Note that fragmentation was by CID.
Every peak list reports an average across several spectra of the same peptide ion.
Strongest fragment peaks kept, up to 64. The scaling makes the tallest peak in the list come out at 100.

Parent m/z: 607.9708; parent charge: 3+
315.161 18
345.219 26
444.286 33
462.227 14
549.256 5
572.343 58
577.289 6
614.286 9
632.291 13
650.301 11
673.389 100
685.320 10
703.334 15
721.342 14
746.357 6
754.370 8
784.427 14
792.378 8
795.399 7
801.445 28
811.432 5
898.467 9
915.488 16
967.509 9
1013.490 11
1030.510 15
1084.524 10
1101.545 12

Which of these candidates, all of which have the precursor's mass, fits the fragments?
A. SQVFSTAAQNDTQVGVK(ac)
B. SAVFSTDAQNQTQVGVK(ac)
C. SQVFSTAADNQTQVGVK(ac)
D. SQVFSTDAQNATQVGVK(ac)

It's C: SQVFSTAADNQTQVGVK(ac). The matched b and y ions number 13 for A, 6 for B, 15 for C and 9 for D.

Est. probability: 99%
Matched peaks: 315.161 b3, 345.219 y3, 444.286 y4, 462.227 b4, 549.256 b5, 572.343 y5, 632.291 b6-H2O, 650.301 b6, 673.389 y6, 703.334 b7-H2O, 721.342 b7, 754.370 y14 2+, 784.427 y7-NH3, 792.378 b8, 795.399 y15-NH3 2+, 801.445 y7, 898.467 y8-NH3, 915.488 y8, 1013.490 y9-NH3, 1030.510 y9, 1084.524 y10-NH3, 1101.545 y10